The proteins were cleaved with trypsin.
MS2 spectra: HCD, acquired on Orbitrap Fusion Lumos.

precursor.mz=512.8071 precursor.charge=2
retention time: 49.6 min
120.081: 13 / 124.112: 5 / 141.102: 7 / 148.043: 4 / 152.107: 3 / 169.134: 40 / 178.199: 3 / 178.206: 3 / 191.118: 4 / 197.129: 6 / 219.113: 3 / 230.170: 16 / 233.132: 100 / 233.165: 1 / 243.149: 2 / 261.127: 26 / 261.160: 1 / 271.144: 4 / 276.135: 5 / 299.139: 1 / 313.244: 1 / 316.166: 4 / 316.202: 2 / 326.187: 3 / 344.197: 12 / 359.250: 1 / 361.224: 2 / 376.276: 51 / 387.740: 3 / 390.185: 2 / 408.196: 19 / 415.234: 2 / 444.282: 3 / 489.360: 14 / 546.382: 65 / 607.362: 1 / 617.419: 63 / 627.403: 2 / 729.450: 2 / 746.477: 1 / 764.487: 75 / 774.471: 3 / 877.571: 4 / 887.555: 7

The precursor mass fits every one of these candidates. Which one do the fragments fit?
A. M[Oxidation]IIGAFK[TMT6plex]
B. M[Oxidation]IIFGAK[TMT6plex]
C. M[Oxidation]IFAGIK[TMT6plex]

(C)
b and y ions matched in the spectrum: 4 for A, 4 for B and 8 for C.

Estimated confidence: very high, 99%
Identified fragments:
233.132  a2
764.487  y5
546.382  y3
617.419  y4
376.276  y1
261.127  b2
408.196  b3
230.170  cleaved tag
489.360  y2
120.081  immonium F
344.197  b3-CH4SO
197.129  b2-CH4SO
276.135  int FAG
877.571  y6
191.118  int FA-CO
219.113  int FA
390.185  b3-H2O
415.234  b4-CH4SO
261.160  int IF
233.165  int IF-CO
359.250  y1-NH3